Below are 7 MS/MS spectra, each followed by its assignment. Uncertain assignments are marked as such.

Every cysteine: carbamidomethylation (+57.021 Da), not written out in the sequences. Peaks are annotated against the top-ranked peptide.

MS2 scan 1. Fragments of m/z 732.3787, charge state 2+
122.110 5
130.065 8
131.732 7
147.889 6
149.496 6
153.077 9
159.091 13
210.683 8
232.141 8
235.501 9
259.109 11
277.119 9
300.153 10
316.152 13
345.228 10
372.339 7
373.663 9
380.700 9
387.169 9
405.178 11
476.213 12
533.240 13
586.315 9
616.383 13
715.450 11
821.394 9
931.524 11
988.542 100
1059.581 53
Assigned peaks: none made
Assignment: none found

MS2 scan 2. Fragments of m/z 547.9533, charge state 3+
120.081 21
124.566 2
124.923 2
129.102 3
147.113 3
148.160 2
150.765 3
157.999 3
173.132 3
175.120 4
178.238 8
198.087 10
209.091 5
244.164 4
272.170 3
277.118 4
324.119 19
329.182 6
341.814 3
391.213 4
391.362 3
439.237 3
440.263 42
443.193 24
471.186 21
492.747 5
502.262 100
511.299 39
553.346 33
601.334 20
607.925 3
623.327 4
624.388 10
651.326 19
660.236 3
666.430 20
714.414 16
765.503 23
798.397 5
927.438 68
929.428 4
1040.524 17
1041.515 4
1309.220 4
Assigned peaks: none made
Assignment: unidentified

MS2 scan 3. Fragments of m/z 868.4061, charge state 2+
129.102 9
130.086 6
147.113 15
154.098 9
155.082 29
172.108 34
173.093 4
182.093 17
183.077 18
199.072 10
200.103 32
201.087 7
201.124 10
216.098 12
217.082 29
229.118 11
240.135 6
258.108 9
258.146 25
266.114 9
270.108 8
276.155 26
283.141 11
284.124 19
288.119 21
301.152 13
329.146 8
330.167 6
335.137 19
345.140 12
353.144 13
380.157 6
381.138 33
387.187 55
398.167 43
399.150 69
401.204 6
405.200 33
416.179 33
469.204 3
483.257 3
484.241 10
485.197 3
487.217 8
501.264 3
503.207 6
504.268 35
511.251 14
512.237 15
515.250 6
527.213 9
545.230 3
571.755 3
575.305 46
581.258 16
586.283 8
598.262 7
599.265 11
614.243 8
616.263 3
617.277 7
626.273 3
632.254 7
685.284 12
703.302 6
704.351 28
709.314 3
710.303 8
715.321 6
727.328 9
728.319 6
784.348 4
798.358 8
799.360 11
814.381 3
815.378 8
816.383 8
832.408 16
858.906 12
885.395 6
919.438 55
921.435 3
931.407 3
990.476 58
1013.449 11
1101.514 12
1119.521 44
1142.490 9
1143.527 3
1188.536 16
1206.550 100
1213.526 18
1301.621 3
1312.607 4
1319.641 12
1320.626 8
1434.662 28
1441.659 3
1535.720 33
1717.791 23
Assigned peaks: none made
Assignment: not identified

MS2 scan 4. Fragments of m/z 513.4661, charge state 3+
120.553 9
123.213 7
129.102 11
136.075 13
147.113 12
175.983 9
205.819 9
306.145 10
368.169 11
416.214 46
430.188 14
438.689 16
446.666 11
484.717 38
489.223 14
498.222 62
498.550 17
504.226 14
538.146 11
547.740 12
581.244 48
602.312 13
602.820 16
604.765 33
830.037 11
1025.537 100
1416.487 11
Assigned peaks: none made
Assignment: none found

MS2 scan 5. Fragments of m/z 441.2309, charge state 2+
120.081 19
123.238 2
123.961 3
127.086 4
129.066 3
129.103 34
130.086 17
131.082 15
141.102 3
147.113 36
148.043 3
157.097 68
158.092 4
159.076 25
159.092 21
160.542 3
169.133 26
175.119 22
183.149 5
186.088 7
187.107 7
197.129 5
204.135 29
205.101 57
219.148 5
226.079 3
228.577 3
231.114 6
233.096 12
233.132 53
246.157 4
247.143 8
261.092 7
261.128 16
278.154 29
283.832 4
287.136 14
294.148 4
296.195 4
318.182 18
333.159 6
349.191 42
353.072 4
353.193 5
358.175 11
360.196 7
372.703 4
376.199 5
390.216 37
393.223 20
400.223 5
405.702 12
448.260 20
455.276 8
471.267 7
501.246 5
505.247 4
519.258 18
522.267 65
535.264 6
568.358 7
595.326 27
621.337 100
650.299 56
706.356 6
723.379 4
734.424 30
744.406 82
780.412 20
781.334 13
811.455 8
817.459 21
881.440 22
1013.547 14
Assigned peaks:
  621.337 y5
  522.267 y4
  233.132 a2
  734.424 y6
  175.119 y1
  393.223 y3
  120.081 imm. F
  261.128 b2
  360.196 b3
  376.199 y3-NH3
  197.129 b2-CH4SO
  246.157 y2
  158.092 y1-NH3
  505.247 y4-NH3
  296.195 b3-CH4SO
Assignment: M[Oxidation]LVEFAR [95%]
Molecular formula: C39H64N10O11S; Calculated mass: 880.4477 Da; Precursor mass error: -0.5 ppm; Order taken from the database: none

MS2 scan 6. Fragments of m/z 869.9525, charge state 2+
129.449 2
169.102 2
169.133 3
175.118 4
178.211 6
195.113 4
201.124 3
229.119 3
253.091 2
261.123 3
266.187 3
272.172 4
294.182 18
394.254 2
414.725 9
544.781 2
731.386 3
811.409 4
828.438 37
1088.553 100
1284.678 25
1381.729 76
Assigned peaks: none made
Assignment: no reliable match

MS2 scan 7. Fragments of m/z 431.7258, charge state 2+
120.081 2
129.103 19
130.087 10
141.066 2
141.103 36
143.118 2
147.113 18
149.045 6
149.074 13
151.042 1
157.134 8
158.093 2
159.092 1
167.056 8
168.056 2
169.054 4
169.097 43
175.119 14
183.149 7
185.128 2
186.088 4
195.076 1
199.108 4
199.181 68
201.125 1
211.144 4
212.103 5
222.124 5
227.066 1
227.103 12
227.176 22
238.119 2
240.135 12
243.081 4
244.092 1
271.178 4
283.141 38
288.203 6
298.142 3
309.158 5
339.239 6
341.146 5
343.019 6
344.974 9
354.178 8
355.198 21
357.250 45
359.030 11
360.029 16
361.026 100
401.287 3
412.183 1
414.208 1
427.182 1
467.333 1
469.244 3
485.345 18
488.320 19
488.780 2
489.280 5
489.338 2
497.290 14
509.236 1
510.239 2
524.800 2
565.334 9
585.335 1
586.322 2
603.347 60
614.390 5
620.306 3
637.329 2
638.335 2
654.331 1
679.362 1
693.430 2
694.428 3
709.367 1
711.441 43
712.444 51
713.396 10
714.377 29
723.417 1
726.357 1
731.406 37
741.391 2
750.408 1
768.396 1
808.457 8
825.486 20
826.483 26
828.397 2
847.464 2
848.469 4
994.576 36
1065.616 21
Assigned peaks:
  603.347 y5
  731.406 y6
  714.377 y6-NH3
  488.320 y4
  175.119 y1
  713.396 y6-H2O
  288.203 y2
  243.081 b2-NH3
  271.178 y2-NH3
  401.287 y3
  586.322 y5-NH3
  158.093 y1-NH3
  585.335 y5-H2O
Assignment: MQDSLIR [98%]
Molecular formula: C35H63N11O12S; Calculated mass: 861.4378 Da; Precursor mass error: -0.9 ppm; Protein's organism: Trichoplusia ni; Order taken from the database: none

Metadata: The study covers Spodoptera frugiperda and Trichoplusia ni. For digestion, trypsin was used. Where isotope peaks gave a fragment's charge, it was converted to its singly charged m/z.